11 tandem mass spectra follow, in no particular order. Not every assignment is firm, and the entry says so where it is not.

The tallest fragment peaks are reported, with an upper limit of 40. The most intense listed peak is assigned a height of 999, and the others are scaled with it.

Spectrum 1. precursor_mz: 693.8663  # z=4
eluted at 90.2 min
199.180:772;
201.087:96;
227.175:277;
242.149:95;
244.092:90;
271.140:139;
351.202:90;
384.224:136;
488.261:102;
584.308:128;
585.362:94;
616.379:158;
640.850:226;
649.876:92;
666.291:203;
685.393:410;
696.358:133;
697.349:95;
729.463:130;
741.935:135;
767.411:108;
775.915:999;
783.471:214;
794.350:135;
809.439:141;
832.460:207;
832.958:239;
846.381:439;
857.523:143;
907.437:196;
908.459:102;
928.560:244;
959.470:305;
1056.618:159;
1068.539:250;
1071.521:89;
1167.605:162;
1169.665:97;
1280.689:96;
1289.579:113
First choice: HVDPEN(+0.98)FRLLGNVLVC(+57.02)VLAHHFGK (prob. 75%); or HVDPENFRLLGNVLVC(+57.02)VLAHHFGK at M+1 (prob. 10%)
The extra dalton could be deamidation or an isotope peak.
Precursor neutral mass: 2771.436 Da
Matched peaks (top candidate):
351.202,y3 +FGK
488.261,y4 +H
696.358,y6 +AH
809.439,y7 +L
1068.539,y9 +C(+57.02)V
1167.605,y10 +V
584.308,y10++
1280.689,y11 +L
640.850,y11++
775.915,y14++ +GNV
832.460,y15++ +L
697.349,b12++
271.140,int. GNV
384.224,int. LGNV
832.958,y15++ isotope

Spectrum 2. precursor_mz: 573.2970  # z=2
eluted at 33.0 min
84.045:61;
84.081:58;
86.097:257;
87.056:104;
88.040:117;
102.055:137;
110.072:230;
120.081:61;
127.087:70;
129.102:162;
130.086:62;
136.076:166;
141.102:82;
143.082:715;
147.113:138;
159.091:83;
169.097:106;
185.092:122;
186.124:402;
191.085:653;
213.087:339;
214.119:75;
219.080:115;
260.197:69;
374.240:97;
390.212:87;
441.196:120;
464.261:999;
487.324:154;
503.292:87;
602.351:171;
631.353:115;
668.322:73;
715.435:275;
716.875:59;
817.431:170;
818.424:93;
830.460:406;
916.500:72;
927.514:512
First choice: SMPDIDLNLK (prob. 50%); or SMPDLDLNLK (prob. 50%)
Mass alone cannot separate the I and L versions.
Precursor neutral mass: 1144.579 Da
Matched peaks (top candidate):
147.113,y1 +K
260.197,y2 +L
374.240,y3 +N
487.324,y4 +L
602.351,y5 +D
715.435,y6 +I
830.460,y7 +D
927.514,y8 +P
464.261,y8++
219.080,b2 +SM
129.102,y1-H2O
130.086,y1-NH3
191.085,a2
185.092,int. PD-CO
213.087,int. PD
441.196,int. PDID
668.322,int. PDIDLN
84.081,imm. K-NH3
86.097,imm. L/I
87.056,imm. N
88.040,imm. D

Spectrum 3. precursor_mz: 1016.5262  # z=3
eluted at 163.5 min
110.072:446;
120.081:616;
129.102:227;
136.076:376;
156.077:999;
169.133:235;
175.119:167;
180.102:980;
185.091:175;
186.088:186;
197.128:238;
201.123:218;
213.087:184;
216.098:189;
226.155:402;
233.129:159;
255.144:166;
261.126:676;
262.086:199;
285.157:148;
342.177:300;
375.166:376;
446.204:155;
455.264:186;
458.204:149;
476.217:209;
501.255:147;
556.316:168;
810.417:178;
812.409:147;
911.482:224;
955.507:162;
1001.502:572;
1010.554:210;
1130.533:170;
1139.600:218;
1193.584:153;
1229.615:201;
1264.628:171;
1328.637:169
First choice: IM(+15.99)NTFSVVPSPKVSDTVVEPYNATLSVH (prob. 90%)
Explained intensity: 65%
Precursor neutral mass: 3046.557 Da
Order not shown by the fragments: I1-M2, F5-V17, V18-E19, P20-T24
Matched peaks:
156.077,y1 +H
255.144,y2 +V
342.177,y3 +S
455.264,y4 +L
1001.502,y9
501.255,y9++
1229.615,y11 +VE
261.126,b2 +IM(+15.99)
375.166,b3 +N
476.217,b4 +T
197.128,b2-CH4SO
458.204,b4-H2O
233.129,a2
185.091,int. PS
186.088,int. NA
201.123,int. TV
216.098,int. NT
226.155,int. PK
262.086,int. M(+15.99)N
446.204,int. PYNA
110.072,imm. H
120.081,imm. F
136.076,imm. Y

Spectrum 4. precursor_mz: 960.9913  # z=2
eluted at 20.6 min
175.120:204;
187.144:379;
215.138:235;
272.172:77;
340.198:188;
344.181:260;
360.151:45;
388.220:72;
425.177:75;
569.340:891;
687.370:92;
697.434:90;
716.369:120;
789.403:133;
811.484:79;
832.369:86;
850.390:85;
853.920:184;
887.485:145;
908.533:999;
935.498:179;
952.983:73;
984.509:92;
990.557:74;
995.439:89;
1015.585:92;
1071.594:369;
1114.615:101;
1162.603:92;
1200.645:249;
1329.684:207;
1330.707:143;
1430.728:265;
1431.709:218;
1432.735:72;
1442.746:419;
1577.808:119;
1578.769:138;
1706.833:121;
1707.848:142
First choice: TIEFTEEYPNKPPTVR (prob. 99%)
Explained intensity: 70%
Precursor neutral mass: 1919.968 Da
Order not shown by the fragments: T1-I2, P12-V15
Matched peaks:
175.120,y1 +R
569.340,y5
697.434,y6 +K
811.484,y7 +N
908.533,y8 +P
1071.594,y9 +Y
1200.645,y10 +E
1329.684,y11 +E
1430.728,y12 +T
1577.808,y13 +F
789.403,y13++
1706.833,y14 +E
853.920,y14++
215.138,b2 +TI
344.181,b3 +E
850.390,b7
832.369,b7-H2O
995.439,b8-H2O
187.144,a2
340.198,int. PNK
1707.848,y14 isotope

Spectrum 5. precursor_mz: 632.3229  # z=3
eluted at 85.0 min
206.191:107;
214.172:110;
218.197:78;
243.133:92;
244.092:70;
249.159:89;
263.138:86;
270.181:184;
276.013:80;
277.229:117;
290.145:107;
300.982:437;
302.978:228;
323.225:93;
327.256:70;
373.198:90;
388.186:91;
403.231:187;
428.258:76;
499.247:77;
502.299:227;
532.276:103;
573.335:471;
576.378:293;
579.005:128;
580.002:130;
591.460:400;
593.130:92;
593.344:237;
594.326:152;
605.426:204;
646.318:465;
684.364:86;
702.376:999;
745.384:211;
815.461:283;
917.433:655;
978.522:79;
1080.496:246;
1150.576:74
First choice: LRDFNVGDYIQ(+0.98)AVLDR (prob. 99%)
Explained intensity: 51%
Precursor neutral mass: 1893.947 Da
Order not shown by the fragments: L1-N5, G7-D8, D15-R16
Matched peaks:
290.145,y2 +DR
403.231,y3 +L
502.299,y4 +V
573.335,y5 +A
702.376,y6 +Q(+0.98)
815.461,y7 +I
978.522,y8 +Y
1150.576,y10 +GD
646.318,b5
373.198,b6++ +V
917.433,b8 +GD
1080.496,b9 +Y
684.364,y6-H2O
243.133,int. IQ(+0.98)

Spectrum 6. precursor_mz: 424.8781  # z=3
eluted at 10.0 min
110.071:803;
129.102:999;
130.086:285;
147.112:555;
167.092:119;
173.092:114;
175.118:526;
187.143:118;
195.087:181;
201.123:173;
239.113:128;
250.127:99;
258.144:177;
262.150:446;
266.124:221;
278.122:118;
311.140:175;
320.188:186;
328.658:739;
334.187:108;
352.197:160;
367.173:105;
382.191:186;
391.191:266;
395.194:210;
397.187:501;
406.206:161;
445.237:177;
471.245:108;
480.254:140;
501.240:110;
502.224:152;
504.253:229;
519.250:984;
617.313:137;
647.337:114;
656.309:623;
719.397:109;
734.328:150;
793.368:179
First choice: AGHTLHHQESR (prob. 99%)
Explained intensity: 64%
Precursor neutral mass: 1271.612 Da
Order not shown by the fragments: A1-G2
Matched peaks:
175.118,y1 +R
262.150,y2 +S
391.191,y3 +E
519.250,y4 +Q
656.309,y5 +H
328.658,y5++
793.368,y6 +H
397.187,y6++
504.253,y8++ +TL
382.191,y9+++ +H
266.124,b3 +AGH
367.173,b4 +T
480.254,b5 +L
617.313,b6 +H
501.240,y4-H2O
502.224,y4-NH3
167.092,int. GH-CO
195.087,int. GH
239.113,int. HT
334.187,int. HTL-H2O
352.197,int. HTL
110.071,imm. H

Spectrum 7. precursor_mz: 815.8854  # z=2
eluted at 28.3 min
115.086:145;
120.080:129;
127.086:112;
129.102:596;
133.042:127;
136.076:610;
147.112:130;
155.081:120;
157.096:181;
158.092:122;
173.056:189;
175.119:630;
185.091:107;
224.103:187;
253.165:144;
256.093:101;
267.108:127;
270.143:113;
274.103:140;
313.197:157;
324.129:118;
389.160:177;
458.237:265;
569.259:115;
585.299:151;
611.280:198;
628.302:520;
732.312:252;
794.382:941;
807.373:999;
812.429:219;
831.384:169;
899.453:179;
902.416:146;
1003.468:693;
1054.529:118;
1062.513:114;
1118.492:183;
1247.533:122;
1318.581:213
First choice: (+43.01)-LRAEDTAVYYC(+57.02)AR (prob. 99%)
Explained intensity: 65%
Precursor neutral mass: 1629.756 Da
Order not shown by the fragments: Y10-A12
Matched peaks:
175.119,y1 +R
569.259,y4 +YC(+57.02)A
732.312,y5 +Y
831.384,y6 +V
902.416,y7 +A
1003.468,y8 +T
1118.492,y9 +D
1247.533,y10 +E
1318.581,y11 +A
157.096,b1 +(+43.01)-L
313.197,b2 +R
628.302,b5 +AED
899.453,b8 +TAV
1062.513,b9 +Y
158.092,y1-NH3
389.160,y3-NH3
611.280,b5-NH3
129.102,a1
807.373,precursor-NH3++
133.042,imm. C(cam)
136.076,imm. Y

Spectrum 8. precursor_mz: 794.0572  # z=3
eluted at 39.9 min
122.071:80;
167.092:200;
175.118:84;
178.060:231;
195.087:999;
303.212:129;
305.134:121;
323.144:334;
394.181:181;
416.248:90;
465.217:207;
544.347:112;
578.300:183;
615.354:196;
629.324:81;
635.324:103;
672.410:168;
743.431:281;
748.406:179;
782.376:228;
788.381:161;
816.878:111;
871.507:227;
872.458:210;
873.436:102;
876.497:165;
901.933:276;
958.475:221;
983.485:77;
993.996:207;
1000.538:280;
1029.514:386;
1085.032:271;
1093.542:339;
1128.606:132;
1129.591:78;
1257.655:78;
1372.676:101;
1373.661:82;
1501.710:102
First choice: GHQAALGLMERDQDRGQQLQQ(+0.98) (prob. 40%); or GHQAALGLMERDQDRGQQLQ(+0.98)Q (prob. 20%); or GHQAALGLMERDQDRGQQ(+0.98)LQQ (prob. 10%); or GHQAALGLMERDQ(+0.98)DRGQQLQQ (prob. 10%)
The site of the modification is ambiguous.
Precursor neutral mass: 2379.150 Da
Matched peaks (top candidate):
1372.676,y11
1501.710,y12 +E
816.878,y13++ +M
873.436,y14++ +L
901.933,y15++ +G
958.475,y16++ +L
993.996,y17++ +A
1029.514,y18++ +A
1093.542,y19++ +Q
195.087,b2 +GH
323.144,b3 +Q
394.181,b4 +A
465.217,b5 +A
578.300,b6 +L
635.324,b7 +G
748.406,b8 +L
1085.032,y19-NH3++
305.134,b3-H2O
167.092,a2
788.381,precursor-NH3+++

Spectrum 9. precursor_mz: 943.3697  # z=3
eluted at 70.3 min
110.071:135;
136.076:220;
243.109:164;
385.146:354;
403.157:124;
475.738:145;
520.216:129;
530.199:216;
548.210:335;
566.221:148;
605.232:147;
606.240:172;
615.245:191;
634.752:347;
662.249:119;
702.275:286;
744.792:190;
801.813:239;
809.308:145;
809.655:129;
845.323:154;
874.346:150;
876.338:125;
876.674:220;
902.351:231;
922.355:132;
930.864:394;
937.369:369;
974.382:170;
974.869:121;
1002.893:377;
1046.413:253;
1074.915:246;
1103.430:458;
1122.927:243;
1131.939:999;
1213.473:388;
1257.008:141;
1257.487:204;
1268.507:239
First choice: GGSGGSYGGGSGSGGGSGGGYGGGSGGGHSGGSGGGHS (prob. 90%)
Explained intensity: 86%
Precursor neutral mass: 2827.087 Da
Order not shown by the fragments: G1-S3, G20-Y21, G23-H29, G31-G36, H37-S38
Matched peaks:
243.109,y2 +HS
615.245,y8
702.275,y9 +S
606.240,y16++
1268.507,y17 +G
634.752,y17++
744.792,y19++ +GY
801.813,y21++ +GG
845.323,y22++ +S
902.351,y24++ +GG
930.864,y25++ +G
974.382,y26++ +S
1002.893,y27++ +G
1046.413,y28++ +S
1074.915,y29++ +G
1103.430,y30++ +G
1131.939,y31++ +G
1213.473,y32++ +Y
1257.008,y33++ +S
876.338,y35+++ +GG
403.157,b6
566.221,b7 +Y
1122.927,y31-H2O++
385.146,b6-H2O
548.210,b7-H2O
605.232,b8-H2O
662.249,b9-H2O
937.369,precursor-H2O+++
110.071,imm. H
136.076,imm. Y
876.674,y35+++ isotope

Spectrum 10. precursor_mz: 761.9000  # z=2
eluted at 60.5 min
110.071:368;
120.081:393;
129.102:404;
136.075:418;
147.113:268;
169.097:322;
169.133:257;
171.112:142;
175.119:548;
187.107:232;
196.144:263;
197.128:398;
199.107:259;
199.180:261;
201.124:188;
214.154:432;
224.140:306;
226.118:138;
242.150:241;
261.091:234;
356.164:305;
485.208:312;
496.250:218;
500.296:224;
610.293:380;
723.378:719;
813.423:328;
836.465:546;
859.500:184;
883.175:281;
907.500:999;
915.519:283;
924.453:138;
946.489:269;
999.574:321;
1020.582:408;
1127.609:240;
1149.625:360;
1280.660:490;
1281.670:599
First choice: QLMELAILNGTYR at M+1 (prob. 60%); or Q(+0.98)LMELAILNGTYR (prob. 30%)
The extra dalton could be deamidation or an isotope peak.
Precursor neutral mass: 1521.785 Da (M+1 peak)
Matched peaks (top candidate):
175.119,y1 +R
496.250,y4 +GTY
610.293,y5 +N
723.378,y6 +L
836.465,y7 +I
907.500,y8 +A
1020.582,y9 +L
1149.625,y10 +E
1280.660,y11 +M
242.150,b2 +QL
224.140,b2-H2O
356.164,b3-NH3
485.208,b4-NH3
214.154,a2
261.091,int. ME
136.075,imm. Y
1281.670,y11 isotope

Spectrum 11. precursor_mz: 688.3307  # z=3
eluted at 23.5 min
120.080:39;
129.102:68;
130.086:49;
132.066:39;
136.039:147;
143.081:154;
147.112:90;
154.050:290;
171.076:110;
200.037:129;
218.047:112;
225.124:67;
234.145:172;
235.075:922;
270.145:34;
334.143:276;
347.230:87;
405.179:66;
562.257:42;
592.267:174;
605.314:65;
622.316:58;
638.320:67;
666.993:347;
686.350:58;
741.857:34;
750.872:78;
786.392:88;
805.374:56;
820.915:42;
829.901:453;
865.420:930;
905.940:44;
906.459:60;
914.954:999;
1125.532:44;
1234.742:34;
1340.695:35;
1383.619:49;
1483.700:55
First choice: SM(+15.99)VASAEQPRGNVDEELSK (prob. 99%)
Explained intensity: 76%
Precursor neutral mass: 2061.970 Da
Order not shown by the fragments: S1-M2, P9-D14
Matched peaks:
147.112,y1 +K
234.145,y2 +S
347.230,y3 +L
605.314,y5 +EE
622.316,y11++
686.350,y12++ +Q
750.872,y13++ +E
786.392,y14++ +A
829.901,y15++ +S
865.420,y16++ +A
914.954,y17++ +V
235.075,b2 +SM(+15.99)
334.143,b3 +V
405.179,b4 +A
129.102,y1-H2O
130.086,y1-NH3
1483.700,y13-NH3
741.857,y13-H2O++
171.076,b2-CH4SO
270.145,b3-CH4SO
666.993,precursor-CH4SO+++

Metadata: The sample originates from Homo sapiens. Precursor fragmentation: HCD.